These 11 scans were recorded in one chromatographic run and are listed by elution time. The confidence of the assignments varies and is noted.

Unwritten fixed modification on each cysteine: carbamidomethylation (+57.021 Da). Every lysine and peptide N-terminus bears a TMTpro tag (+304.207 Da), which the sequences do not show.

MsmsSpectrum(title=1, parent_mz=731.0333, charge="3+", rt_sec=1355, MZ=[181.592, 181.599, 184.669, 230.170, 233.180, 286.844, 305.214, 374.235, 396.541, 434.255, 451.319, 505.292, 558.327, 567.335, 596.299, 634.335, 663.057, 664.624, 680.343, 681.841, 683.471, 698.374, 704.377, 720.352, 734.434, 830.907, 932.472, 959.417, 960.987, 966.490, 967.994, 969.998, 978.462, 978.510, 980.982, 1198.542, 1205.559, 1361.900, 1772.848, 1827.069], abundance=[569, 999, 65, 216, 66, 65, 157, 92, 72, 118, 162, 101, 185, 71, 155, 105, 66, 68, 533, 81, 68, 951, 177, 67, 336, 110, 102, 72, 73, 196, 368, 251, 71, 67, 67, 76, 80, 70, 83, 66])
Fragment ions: 305.214 [whole tag]; 434.255 [b1]; 451.319 [y1]; 505.292 [b2]; 558.327 [y8-98^2]; 596.299 [b8^2]; 634.335 [b3]; 680.343 [b10-98^2]; 698.374 [p-98^3]; 734.434 [y4]; 978.462 [b6]
Rank 1: EAETQDGRVS[Phospho]PGEK 99%
Modified residues: phosphorylation on S10
Matched intensity: 39%
Precursor neutral mass: 2190.078 Da

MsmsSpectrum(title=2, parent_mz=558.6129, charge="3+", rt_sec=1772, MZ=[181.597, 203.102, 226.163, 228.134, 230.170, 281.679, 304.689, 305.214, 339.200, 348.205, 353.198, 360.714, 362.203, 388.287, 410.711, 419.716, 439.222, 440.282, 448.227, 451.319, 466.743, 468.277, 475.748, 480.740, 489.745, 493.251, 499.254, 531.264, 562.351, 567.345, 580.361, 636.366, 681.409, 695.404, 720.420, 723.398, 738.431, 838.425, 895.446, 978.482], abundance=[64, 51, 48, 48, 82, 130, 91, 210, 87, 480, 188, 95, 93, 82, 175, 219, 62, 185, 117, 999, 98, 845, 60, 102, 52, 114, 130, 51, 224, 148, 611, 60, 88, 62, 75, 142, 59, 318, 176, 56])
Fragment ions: 226.163 [y1^2]; 281.679 [y2-18^2]; 305.214 [whole tag]; 360.714 [y4-18^2]; 440.282 [a1]; 451.319 [y1]; 468.277 [b1]; 562.351 [y2-18]; 567.345 [b2]; 580.361 [y2]; 636.366 [b3-98]; 681.409 [y3]; 720.420 [y4-18]; 723.398 [b4-98]; 738.431 [y4]; 838.425 [b5-98]; 895.446 [b6-98]
Rank 1: YVS[Phospho]SDGTEK 65% or YVSS[Phospho]DGTEK 35%
The doubt is over which residue is modified.
Precursor neutral mass: 1672.817 Da

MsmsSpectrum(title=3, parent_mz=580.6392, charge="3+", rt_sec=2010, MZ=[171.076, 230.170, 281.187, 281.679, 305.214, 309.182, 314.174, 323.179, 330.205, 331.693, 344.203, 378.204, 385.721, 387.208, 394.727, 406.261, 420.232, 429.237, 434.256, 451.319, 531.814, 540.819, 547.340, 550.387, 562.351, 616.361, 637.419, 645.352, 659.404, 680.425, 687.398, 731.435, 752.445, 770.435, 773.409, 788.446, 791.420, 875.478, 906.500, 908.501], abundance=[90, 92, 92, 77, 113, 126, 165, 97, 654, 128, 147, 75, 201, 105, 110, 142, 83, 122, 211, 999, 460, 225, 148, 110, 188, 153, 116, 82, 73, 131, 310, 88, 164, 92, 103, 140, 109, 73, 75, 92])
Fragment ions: 281.679 [y2-17^2]; 305.214 [whole tag]; 406.261 [a1]; 434.256 [b1]; 451.319 [y1]; 547.340 [b2]; 562.351 [y2-17]; 616.361 [b3-98]; 680.425 [y3]; 687.398 [b4-98]; 788.446 [b5-98]; 875.478 [b6-98]
Rank 1: ELS[Phospho]ATSSTQK 90% or ELSAT[Phospho]SSTQK 5%
The doubt is over which residue is modified.
Modified residues: phosphorylation on S3
Matched intensity: 40%
Precursor neutral mass: 1738.896 Da

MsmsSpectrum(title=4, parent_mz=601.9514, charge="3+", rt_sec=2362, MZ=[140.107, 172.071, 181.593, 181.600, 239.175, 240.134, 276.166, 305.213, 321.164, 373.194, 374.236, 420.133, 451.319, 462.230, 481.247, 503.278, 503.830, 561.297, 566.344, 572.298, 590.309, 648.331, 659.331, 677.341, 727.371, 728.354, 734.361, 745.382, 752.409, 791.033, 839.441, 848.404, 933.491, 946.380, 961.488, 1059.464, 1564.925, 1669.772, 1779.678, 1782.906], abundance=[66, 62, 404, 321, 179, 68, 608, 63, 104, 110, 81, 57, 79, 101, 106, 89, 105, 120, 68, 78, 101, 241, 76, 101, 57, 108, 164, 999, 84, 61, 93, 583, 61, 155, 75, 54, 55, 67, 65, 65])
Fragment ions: 172.071 [int. GN]; 276.166 [y2]; 305.213 [whole tag]; 373.194 [y7^2]; 462.230 [y4]; 503.278 [b2-98]; 561.297 [y5]; 590.309 [b3-98]; 648.331 [y6]; 677.341 [b4-98]; 727.371 [y7-18]; 728.354 [y7-17]; 734.361 [b5-98]; 745.382 [y7]; 848.404 [b6-98]; 946.380 [b6]; 961.488 [b7-98]; 1059.464 [b7]
Rank 1: S[Phospho]ESSGNLPSVADTR 80% or SES[Phospho]SGNLPSVADTR 15% or SESS[Phospho]GNLPSVADTR 5%
The doubt is over which residue is modified.
Precursor neutral mass: 1802.832 Da

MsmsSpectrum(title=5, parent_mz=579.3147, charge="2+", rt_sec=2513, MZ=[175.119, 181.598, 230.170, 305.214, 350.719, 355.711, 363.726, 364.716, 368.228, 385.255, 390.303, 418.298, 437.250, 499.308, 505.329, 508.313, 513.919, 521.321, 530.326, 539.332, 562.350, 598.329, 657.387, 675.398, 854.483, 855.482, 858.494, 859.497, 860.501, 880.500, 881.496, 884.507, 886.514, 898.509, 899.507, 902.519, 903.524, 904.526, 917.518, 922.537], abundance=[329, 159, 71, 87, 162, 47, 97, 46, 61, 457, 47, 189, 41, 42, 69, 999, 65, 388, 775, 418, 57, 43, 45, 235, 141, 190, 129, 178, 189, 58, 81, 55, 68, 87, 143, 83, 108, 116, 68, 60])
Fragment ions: 175.119 [y1]; 305.214 [whole tag]; 368.228 [y3-17]; 385.255 [y3]; 390.303 [a1]; 418.298 [b1]; 505.329 [b2]; 530.326 [p-98^2]; 675.398 [b4-98]
Rank 1: ISTS[Phospho]PIR 85% or IST[Phospho]SPIR 10%
The doubt is over which residue is modified.
Modified residues: phosphorylation on S4
Matched intensity: 34%
Precursor neutral mass: 1156.615 Da

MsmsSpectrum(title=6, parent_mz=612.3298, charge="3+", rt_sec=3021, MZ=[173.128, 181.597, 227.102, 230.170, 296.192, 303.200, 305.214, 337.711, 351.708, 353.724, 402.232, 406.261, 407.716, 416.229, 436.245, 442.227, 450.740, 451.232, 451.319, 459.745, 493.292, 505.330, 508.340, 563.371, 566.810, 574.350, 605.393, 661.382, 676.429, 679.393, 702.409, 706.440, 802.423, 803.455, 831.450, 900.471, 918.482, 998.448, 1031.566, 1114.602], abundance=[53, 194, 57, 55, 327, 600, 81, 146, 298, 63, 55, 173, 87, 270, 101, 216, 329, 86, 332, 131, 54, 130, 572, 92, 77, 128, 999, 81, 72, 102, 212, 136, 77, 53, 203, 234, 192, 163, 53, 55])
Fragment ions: 303.200 [y3^2]; 305.214 [whole tag]; 353.724 [y4^2]; 406.261 [b1]; 451.319 [y1]; 505.330 [b2]; 508.340 [y2]; 574.350 [b3-98]; 605.393 [y3]; 702.409 [b4-98]; 706.440 [y4]; 831.450 [b5-98]; 918.482 [b6-98]; 998.448 [b6-18]; 1031.566 [b7-98]
Rank 1: TVS[Phospho]QESLTPGK 99%
Modified residues: phosphorylation on S3
Matched intensity: 55%
Precursor neutral mass: 1833.968 Da

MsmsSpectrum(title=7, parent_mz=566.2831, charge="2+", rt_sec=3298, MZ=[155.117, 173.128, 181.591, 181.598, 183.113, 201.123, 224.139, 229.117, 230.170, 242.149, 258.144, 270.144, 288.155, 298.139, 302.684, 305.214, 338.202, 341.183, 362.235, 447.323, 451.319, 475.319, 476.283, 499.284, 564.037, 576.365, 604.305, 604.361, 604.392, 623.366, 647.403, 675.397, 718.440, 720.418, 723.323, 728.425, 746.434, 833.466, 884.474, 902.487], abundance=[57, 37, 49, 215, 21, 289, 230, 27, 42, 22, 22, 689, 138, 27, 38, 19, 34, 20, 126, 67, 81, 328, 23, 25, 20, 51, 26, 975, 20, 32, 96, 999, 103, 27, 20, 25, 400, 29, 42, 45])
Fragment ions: 201.123 [y2-98]; 288.155 [y3-98]; 305.214 [whole tag]; 362.235 [b1]; 447.323 [a2]; 475.319 [b2]; 576.365 [a3]; 604.361 [b3]; 647.403 [a4]; 675.397 [b4]; 718.440 [a5]; 728.425 [b5-18]; 746.434 [b5]; 833.466 [b6]; 902.487 [b7-98]
Rank 1: GLEAASS[Phospho]L 98%
Modified residues: phosphorylation on S7
Matched intensity: 67%
Precursor neutral mass: 1130.552 Da

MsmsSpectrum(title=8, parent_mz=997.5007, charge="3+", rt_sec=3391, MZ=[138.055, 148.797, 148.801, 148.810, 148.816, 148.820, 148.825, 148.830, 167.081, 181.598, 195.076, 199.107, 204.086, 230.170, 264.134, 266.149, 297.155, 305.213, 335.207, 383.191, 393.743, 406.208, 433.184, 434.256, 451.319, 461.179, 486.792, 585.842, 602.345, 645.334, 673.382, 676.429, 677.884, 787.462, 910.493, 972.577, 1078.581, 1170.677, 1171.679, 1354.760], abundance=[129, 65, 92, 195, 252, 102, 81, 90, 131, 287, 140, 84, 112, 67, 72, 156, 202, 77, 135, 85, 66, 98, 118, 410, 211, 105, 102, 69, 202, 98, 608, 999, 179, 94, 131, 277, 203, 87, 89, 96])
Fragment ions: 199.107 [int. PT]; 266.149 [int. PAP]; 297.155 [int. PAQ]; 305.213 [whole tag]; 383.191 [int. PSPT]; 434.256 [b1]; 451.319 [y1]; 461.179 [int. PS[Phospho]PV]; 486.792 [y6^2]; 585.842 [y8^2]; 602.345 [b3]; 673.382 [b4]; 676.429 [y3]; 677.884 [y10^2]; 787.462 [y4-17]; 910.493 [b7-98]; 972.577 [y6]; 1078.581 [b9-98]; 1170.677 [y8]; 1171.679 [y8 13C]; 1354.760 [y10]
Rank 1: EPAAPAS[Phospho]PAPS[Phospho]PVPSPTPAQPQK 90%
Modified residues: phosphorylation on S7 and phosphorylation on S11
Matched intensity: 66%
Precursor neutral mass: 2989.480 Da

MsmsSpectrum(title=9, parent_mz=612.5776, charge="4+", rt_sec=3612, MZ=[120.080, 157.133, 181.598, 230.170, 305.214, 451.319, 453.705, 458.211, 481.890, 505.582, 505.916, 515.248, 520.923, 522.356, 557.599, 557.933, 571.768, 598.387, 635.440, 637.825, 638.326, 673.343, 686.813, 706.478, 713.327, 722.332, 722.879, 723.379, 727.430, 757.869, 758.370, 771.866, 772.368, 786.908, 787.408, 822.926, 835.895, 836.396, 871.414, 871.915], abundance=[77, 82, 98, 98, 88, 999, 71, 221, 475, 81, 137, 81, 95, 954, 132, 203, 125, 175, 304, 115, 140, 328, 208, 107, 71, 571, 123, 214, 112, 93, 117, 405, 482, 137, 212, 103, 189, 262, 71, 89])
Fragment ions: 305.214 [whole tag]; 451.319 [y1]; 453.705 [b4^2]; 458.211 [b8^3]; 481.890 [b9^3]; 522.356 [y2]; 557.599 [b11^3]; 557.933 [b11^3 13C]; 571.768 [b6^2]; 635.440 [y3]; 637.825 [b8-98^2]; 638.326 [b8-98^2 13C]; 673.343 [b9-98^2]; 686.813 [b8^2]; 706.478 [y4]; 713.327 [b9-18^2]; 722.332 [b9^2]; 722.879 [b10-98^2]; 723.379 [b10-98^2 13C]; 771.866 [b10^2]; 772.368 [b10^2 13C]; 786.908 [b11-98^2]; 787.408 [b11-98^2 13C]; 835.895 [b11^2]; 836.396 [b11^2 13C]; 871.414 [b12^2]; 871.915 [b12^2 13C]
Rank 1: YRS[Phospho]DVHTEAVQAALAK 98%
Modified residues: phosphorylation on S3
Matched intensity: 84%
Precursor neutral mass: 2446.281 Da

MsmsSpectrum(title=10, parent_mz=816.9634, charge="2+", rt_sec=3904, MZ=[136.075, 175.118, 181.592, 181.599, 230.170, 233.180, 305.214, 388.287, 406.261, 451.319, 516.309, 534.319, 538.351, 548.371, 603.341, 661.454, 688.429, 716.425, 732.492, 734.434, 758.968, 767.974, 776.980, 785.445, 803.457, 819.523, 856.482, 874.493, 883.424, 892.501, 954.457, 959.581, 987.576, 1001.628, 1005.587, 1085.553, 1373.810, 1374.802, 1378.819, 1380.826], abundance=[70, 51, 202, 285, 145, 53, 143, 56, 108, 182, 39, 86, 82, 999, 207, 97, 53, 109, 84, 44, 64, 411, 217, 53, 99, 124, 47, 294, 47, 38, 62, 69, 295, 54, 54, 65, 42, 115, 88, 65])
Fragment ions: 305.214 [whole tag]; 406.261 [b1]; 451.319 [y1]; 516.309 [b2-18]; 534.319 [b2]; 548.371 [y2]; 603.341 [b3-98]; 661.454 [y3]; 716.425 [b4-98]; 732.492 [y4]; 767.974 [p-98^2]; 803.457 [b5-98]; 819.523 [y5]; 874.493 [b6-98]; 883.424 [b5-18]; 954.457 [b6-18]; 987.576 [b7-98]; 1001.628 [y7-98]; 1085.553 [b7]
Rank 1: TQS[Phospho]LSALPK 99%
Modified residues: phosphorylation on S3
Matched intensity: 65%
Precursor neutral mass: 1631.912 Da

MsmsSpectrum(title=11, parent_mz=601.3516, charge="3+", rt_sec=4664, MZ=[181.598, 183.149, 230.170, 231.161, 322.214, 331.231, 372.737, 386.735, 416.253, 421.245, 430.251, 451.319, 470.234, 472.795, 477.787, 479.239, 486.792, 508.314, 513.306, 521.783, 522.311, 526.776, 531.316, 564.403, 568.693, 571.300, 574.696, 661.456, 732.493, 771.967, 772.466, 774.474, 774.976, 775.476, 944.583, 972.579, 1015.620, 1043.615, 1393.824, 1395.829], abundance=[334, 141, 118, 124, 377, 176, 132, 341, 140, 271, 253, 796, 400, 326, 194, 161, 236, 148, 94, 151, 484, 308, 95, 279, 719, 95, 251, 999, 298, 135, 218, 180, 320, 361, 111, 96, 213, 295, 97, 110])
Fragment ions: 231.161 [b1^2]; 322.214 [b3-98^2]; 331.231 [y3^2]; 386.735 [b4-98^2]; 430.251 [b5-98^2]; 451.319 [y1]; 470.234 [b5-18^2]; 479.239 [b5^2]; 486.792 [b6-98^2]; 522.311 [b7-98^2]; 526.776 [b6-18^2]; 564.403 [y2]; 568.693 [p-98^3]; 571.300 [b7^2]; 661.456 [y3]; 732.493 [y4]; 772.466 [b4-98]; 972.579 [b6-98]; 1043.615 [b7-98]
Rank 1: RLS[Phospho]ESLAPIK 99%
Modified residues: phosphorylation on S3
Matched intensity: 63%
Precursor neutral mass: 1801.033 Da

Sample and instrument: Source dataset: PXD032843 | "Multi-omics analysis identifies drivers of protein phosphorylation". Source species: Mus musculus. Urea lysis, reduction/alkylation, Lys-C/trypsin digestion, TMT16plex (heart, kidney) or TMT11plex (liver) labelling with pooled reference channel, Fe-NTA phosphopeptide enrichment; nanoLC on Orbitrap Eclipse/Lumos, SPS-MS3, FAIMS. Recorded for this sample: strain: Collaborative Cross strains (mixed in multiplex); material: heart; treatment: fasted 6 hours; extract: Fe-NTA phosphopeptide enrichment; multiplexed samples: male and female mice of 58 Collaborative Cross strains plus pooled reference. Proteins were proteolysed with trypsin. MS2 fragmentation method: HCD.